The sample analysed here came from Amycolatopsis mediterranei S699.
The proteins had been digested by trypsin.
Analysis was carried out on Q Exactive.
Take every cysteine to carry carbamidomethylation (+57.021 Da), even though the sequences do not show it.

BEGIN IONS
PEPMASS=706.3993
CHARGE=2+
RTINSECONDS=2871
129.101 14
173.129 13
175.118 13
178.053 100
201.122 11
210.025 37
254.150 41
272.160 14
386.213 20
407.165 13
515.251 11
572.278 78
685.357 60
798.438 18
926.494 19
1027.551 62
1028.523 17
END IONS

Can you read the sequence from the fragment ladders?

Precursor record: m/z 706.3993 | charge 2+ | neutral mass 1410.784 Da.

The y-ion series, read from the C-terminus, with a start of 19.018 (water plus a proton):
y1 175.118: +156.100 = R
y3 386.213: +211.095 = perhaps N + P (order unknown)
y4 515.251: +129.038 = E
y5 572.278: +57.027 = G
y6 685.357: +113.079 = L/I
y7 798.438: +113.081 = L/I
y8 926.494: +128.056 = Q
y9 1027.551: +101.057 = T
Gap between the last y ion and the whole peptide (MH+): 384.24 = a gap, left open

From a start of one proton (1.007), the b ions read from the N-terminal end:
b2 201.122: +200.115 = perhaps L/I + S, or T + V (order unknown)
b3 272.160: +71.038 = A

Joining the ladders at b 272.160 and y 1027.551: 113.09 = L/I

So far the sequence reads (200.115 Da)ALTQLLGE(211.095 Da)R, with masses in place of the unread parts. I and L are not distinguished.

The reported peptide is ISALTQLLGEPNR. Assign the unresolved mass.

IS accounts for the 200.115 gap (calc. 200.116).
PN accounts for the 211.095 gap (calc. 211.096).
The whole peptide comes to 1410.783 Da, against 1410.784 measured.

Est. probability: 99%
Peak annotations: 173.129 (a2), 175.118 (y1), 201.122 (b2), 254.150 (b3-H2O), 272.160 (b3), 386.213 (y3), 515.251 (y4), 572.278 (y5), 685.357 (y6), 798.438 (y7), 926.494 (y8), 1027.551 (y9)